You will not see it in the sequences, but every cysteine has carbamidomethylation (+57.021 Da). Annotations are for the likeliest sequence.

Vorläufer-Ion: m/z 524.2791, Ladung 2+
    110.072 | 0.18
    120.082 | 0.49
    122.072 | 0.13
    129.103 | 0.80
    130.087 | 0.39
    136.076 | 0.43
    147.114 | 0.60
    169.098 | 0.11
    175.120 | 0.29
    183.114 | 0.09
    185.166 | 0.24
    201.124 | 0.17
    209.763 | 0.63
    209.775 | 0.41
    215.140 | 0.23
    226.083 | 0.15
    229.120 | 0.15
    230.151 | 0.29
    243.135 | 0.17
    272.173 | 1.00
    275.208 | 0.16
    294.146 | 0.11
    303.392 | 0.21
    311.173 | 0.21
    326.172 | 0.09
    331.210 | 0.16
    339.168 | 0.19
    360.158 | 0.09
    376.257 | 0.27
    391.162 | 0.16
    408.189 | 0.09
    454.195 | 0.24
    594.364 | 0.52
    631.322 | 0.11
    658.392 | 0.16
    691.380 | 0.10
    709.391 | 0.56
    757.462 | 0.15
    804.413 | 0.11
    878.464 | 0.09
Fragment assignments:
120.08  imm(F)
129.10  y1-H2O
130.09  y1-NH3
147.11  y1
226.08  b2
275.21  y2
311.17  a3
339.17  b3
376.26  y3
454.20  b4
594.36  y5
691.38  y6-H2O
709.39  y6
Assignment: [-17.0265]-QNLDAFTKK (confidence 99%)
Calculated monoisotopic mass: 1046.5397 Da | Matched intensity: 44% | Cleavages seen: 6 of 8 | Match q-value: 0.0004 | Order taken from the database: Q1-N2, A5-F6

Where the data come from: The sample is from Drosophila melanogaster. Protease used: trypsin. Peptide fragmentation: HCD.